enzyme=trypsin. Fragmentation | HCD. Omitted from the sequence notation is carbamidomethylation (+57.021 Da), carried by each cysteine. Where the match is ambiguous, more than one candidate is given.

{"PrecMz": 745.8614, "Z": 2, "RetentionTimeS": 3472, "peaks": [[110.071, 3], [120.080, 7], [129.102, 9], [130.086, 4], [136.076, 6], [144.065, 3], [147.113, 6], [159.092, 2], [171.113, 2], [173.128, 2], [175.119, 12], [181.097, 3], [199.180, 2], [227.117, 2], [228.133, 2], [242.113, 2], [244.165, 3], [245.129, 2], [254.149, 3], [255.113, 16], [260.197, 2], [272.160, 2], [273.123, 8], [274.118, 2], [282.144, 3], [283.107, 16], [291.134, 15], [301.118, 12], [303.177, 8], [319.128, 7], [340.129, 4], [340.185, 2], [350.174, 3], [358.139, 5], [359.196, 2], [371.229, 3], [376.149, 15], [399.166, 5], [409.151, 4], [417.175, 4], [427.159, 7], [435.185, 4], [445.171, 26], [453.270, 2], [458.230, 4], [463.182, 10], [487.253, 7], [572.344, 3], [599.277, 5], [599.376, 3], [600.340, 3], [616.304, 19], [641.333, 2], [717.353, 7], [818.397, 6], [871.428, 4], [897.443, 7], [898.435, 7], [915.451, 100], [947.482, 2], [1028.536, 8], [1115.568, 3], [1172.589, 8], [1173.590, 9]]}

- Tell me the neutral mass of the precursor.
  Applying (m/z − 1.00728) × 2 yields 1489.708 Da.

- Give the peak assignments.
  imm F at 120.080; a1 at 144.065; y1 at 175.119; a2 at 291.134; b2-18 at 301.118; y2 at 303.177; b2 at 319.128; y6-18^2+ at 350.174; b3-18 at 358.139; b3 at 376.149; a4 at 435.185; b4-18 at 445.171; y8^2+ at 458.230; b4 at 463.182; y5-17 at 599.277; y5 at 616.304; y6 at 717.353; y7 at 818.397; y8-18 at 897.443; y8 at 915.451; y9 at 1028.536; y10 at 1115.568; y11 at 1172.589; y11 isotope at 1173.590

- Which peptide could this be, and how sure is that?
  [Acetyl]-EFGSLPTTPSEQR - 0.99

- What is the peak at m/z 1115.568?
  mz=1115.568; ion=y10; description=the last 10 residues (SLPTTPSEQR), charge 1+

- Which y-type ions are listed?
  y1, y2, y5, y6, y7, y8, y9, y10 and y11.